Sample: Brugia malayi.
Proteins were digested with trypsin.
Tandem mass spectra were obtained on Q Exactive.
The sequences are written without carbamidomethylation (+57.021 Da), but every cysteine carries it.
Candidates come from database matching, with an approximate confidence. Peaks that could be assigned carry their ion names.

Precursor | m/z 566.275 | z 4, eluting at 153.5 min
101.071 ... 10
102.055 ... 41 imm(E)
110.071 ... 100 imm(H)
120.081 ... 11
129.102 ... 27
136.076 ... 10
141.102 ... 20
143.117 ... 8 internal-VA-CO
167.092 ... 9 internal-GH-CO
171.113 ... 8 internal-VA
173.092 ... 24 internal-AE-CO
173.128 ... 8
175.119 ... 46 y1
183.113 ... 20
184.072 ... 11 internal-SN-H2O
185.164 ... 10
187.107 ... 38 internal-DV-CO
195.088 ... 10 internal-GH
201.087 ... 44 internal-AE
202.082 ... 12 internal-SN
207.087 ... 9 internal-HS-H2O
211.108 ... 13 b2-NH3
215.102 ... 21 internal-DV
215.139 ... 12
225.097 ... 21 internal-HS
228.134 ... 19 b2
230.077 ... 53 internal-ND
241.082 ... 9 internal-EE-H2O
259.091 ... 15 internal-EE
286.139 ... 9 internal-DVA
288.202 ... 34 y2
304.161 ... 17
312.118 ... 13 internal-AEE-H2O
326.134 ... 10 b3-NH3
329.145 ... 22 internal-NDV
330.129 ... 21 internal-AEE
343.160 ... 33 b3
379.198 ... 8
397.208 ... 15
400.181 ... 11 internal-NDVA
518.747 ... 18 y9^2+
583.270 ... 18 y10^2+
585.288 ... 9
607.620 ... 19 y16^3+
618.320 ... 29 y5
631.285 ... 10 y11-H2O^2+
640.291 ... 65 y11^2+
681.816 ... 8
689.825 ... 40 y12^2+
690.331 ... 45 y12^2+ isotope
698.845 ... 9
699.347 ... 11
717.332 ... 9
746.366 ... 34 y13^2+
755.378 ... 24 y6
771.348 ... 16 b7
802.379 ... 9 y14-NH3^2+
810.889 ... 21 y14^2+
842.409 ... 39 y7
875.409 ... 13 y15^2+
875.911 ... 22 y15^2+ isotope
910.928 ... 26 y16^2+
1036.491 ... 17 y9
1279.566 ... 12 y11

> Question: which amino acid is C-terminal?
Arginine, symbol R.

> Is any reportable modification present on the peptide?
No reportable modification.

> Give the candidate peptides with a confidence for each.
INDVAEELVNEGHSHSNEIR, 99%

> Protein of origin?
Probable spectrin beta chain, putative (Bma-sma-1, A0A4E9FYP0), residues 994 to 1013; it is shared, with other genes numbering 1.

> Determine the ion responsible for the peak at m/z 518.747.
Peak at m/z 518.747, assigned y9^2+: the last 9 residues (GHSHSNEIR), charge 2+.

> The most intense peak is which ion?
m/z 110.071 is assigned as imm(H), that is, the immonium ion of histidine.